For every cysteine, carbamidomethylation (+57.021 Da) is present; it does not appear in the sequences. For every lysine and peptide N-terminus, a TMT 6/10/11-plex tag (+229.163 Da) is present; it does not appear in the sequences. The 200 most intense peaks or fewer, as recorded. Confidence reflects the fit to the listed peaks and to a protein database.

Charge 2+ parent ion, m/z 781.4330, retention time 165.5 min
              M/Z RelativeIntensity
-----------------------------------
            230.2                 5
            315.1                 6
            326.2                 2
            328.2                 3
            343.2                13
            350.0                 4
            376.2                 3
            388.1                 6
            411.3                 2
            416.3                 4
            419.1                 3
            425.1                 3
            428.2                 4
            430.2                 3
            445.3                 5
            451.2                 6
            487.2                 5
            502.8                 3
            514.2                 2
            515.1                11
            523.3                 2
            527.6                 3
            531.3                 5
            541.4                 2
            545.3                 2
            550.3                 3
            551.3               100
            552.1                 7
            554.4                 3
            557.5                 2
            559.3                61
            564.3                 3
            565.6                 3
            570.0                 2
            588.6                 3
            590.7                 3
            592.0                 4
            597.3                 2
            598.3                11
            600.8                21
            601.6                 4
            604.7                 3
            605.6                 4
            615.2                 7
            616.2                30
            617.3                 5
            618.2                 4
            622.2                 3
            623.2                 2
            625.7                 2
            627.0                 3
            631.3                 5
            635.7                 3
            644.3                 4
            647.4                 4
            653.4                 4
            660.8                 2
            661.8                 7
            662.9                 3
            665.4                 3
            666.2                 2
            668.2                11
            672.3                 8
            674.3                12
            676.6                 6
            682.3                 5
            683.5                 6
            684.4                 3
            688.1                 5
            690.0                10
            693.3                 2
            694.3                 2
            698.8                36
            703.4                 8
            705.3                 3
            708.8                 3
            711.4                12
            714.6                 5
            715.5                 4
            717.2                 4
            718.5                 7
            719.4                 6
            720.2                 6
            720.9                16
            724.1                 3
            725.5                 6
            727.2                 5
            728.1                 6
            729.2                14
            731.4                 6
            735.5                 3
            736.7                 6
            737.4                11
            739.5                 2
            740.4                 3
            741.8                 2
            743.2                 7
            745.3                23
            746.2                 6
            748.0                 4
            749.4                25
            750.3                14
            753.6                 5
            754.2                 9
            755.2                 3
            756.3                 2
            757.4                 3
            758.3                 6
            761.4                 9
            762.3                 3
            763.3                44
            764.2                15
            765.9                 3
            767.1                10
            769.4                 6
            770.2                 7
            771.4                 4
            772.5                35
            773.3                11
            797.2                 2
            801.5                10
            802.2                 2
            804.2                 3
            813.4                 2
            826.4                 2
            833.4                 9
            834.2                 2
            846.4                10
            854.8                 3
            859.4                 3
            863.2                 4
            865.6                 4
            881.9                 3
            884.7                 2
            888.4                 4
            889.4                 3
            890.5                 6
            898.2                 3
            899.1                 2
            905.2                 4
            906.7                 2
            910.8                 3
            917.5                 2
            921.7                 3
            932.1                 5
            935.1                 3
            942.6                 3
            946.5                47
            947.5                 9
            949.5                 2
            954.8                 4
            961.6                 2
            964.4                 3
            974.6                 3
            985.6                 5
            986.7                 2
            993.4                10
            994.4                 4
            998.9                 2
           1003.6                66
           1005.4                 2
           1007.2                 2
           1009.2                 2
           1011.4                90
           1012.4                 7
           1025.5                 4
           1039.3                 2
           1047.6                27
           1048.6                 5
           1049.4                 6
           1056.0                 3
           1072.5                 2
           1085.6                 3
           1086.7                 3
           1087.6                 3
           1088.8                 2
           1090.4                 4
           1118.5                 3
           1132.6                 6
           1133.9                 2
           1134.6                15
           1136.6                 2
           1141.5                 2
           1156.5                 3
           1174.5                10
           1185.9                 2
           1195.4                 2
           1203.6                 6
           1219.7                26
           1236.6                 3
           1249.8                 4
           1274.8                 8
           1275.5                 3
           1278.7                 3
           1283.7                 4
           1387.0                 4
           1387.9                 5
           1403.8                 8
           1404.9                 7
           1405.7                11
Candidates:
* LSEIESDSLALR | firm, 99%
Chemical formula: C64[13C]4H117N16[15N]O24 | Monoisotopic mass: 1560.8562 Da | Share of listed intensity explained: 19% | Bonds covered: 9 of 11 | Protein: Hexokinase-3 (Hk3, P27926) | Precursor neutral mass: 1560.851 Da | Cleavage: one end was not made by the enzyme | Residues whose order the peaks leave open: D7-S8, L11-R12
Annotation: 1003.6 is y9; 559.3 is y5 or b3; 772.5 is prec-H2O^2+; 1219.7 is y11; 343.2 is b1; 674.3 is y6; 801.5 is b5; 761.4 is y7; 672.3 is b4; 1274.8 is b10; 1132.6 is y10; 890.5 is y8; 1203.6 is b9; 888.4 is b6; 1090.4 is b8; 762.3 is y7 M+1; 889.4 is b6 M+1; 1072.5 is b8-H2O

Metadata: The sample comes from Rattus norvegicus. The peptides result from digestion with trypsin. The spectra come from Orbitrap Fusion Lumos, and fragmentation was by CID. Low-resolution MS/MS; allow 0.5 m/z on fragment masses.